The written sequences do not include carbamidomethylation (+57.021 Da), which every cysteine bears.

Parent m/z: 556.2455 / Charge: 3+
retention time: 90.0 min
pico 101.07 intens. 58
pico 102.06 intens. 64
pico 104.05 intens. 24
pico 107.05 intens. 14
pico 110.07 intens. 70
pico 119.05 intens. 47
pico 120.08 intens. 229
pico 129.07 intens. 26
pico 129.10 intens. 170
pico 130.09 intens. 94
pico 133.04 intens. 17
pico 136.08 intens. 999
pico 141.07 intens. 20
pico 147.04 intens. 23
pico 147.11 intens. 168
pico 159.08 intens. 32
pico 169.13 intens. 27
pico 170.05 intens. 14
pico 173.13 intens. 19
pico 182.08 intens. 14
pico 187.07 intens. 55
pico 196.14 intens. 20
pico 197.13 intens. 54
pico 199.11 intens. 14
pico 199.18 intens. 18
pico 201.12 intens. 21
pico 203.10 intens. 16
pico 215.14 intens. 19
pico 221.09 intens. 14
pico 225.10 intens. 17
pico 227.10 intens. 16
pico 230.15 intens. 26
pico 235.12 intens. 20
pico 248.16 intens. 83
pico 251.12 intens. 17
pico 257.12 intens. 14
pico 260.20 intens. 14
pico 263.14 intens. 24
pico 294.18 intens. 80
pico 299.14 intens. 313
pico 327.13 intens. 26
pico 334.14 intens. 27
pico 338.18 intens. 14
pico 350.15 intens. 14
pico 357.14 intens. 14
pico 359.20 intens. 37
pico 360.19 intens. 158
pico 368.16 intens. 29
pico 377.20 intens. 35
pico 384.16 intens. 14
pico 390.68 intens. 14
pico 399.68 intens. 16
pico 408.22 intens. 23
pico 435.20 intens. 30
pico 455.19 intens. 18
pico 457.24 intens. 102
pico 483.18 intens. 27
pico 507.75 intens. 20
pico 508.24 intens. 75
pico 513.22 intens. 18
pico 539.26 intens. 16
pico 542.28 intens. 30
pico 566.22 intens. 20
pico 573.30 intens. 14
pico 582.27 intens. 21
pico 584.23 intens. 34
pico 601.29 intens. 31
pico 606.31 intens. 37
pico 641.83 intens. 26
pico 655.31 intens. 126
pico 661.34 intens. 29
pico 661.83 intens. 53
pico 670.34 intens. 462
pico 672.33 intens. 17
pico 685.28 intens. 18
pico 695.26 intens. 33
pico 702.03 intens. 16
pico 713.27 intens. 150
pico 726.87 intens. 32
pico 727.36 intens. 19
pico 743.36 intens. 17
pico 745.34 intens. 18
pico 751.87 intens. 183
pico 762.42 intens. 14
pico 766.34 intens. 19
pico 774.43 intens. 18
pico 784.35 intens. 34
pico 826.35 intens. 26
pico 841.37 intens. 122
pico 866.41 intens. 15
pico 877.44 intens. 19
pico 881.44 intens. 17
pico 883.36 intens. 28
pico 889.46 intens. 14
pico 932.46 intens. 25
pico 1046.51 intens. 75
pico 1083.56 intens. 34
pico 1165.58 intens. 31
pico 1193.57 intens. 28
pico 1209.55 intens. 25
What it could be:
1) TEHSEELGEFMETK | 99%
Molecular formula: C70H107N17O28S
Calculated monoisotopic mass: 1665.7192 Da
Matched intensity: 32%
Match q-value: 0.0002
Specificity: one end was not made by the enzyme
Marked peaks: 102.06 immonium E, 104.05 immonium M, 110.07 immonium H, 120.08 immonium F, 129.10 y1-H2O, 130.09 y1-NH3, 147.11 y1, 203.10 a2, 230.15 y2-H2O, 248.16 y2, 334.14 internal GEF, 350.15 b3-H2O, 357.14 b6 2+, 359.20 y3-H2O, 368.16 b3, 377.20 y3, 455.19 b4, 483.18 internal EHSE, 508.24 y4, 566.22 b5-H2O, 584.23 b5, 655.31 y5, 685.28 a6, 695.26 b6-H2O, 713.27 b6, 766.34 y6-H2O, 784.35 y6, 826.35 b7, 841.37 y7

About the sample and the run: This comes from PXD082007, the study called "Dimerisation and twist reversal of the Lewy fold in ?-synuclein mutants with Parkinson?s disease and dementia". The sample derives from Homo sapiens. Conditions of this sample: material: brain; extract: sarkosyl-insoluble fraction; method: label-free LC-MS/MS, Q Exactive Plus. Protein digestion was performed with trypsin. For these spectra the fragmentation method was HCD.